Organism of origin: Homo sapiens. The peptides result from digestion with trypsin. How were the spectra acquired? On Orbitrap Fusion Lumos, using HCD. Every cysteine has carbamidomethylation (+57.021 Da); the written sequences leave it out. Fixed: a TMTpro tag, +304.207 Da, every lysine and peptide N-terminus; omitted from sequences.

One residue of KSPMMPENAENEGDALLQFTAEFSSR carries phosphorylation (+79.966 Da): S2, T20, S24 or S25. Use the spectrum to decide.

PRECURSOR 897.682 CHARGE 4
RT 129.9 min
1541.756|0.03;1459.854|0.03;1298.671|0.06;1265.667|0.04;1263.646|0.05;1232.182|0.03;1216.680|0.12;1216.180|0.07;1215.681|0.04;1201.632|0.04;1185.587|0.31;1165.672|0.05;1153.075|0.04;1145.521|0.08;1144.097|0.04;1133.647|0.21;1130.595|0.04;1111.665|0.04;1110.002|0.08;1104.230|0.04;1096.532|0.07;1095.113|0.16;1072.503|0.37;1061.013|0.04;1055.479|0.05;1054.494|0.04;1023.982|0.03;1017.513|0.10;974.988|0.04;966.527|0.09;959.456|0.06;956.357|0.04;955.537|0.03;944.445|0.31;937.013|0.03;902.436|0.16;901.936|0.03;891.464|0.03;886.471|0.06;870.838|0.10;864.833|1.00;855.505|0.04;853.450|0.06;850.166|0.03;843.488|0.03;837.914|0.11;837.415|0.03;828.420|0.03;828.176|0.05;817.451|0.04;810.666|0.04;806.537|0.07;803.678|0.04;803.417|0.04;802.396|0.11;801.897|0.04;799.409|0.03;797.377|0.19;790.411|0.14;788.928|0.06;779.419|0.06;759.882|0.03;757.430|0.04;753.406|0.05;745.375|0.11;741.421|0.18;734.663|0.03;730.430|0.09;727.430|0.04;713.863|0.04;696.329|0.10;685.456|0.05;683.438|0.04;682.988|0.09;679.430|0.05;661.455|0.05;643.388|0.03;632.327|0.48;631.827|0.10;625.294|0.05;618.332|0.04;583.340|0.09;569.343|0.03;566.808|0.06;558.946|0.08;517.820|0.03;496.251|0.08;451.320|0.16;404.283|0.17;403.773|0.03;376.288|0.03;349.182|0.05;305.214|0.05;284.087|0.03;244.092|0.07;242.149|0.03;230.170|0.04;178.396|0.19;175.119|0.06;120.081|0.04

It is on S2, making the peptide KS(+79.97)PMMPENAENEGDALLQFTAEFSSR. The observation of b5^2+ at 632.327, y8 at 944.445 and y9 at 1072.503 is consistent with S2 and inconsistent with T20. The ions b5^2+ at 632.327, y8 at 944.445 and y9 at 1072.503 fit S2 and not S24. S2, not S25, is consistent with b5^2+ at 632.327, y8 at 944.445 and y9 at 1072.503.

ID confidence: 99%
Assigned peaks:
y1	175.12
y3	349.18
y4	496.25
y5	625.29
y6	696.33
y7	797.38
y8	944.45
y9	1072.50
y10	1185.59
y11	1298.67
y14	1541.76
b4^2+	566.81
b5	1263.65
b5^2+	632.33
b7^2+	745.38
b8^2+	802.40
b9^2+	837.91
b10^2+	902.44
b11^2+	959.46
b12^2+	1023.98
b14^2+	1110.00
b15^2+	1145.52
y9-H2O	1054.49
y9-NH3	1055.48
b2-H3PO4	806.54
b2-H3PO4^2+	403.77
b4-H3PO4^2+	517.82
b5-H3PO4	1165.67
b5-H3PO4^2+	583.34
b8-H3PO4^2+	753.41
b9-H3PO4^2+	788.93
b10-H3PO4^2+	853.45
b12-H3PO4^2+	974.99
b14-H3PO4^2+	1061.01
b15-H3PO4^2+	1096.53
b16-H3PO4^2+	1153.08
internal LQ	242.15
internal EN	244.09
immonium F	120.08
tag ion	305.21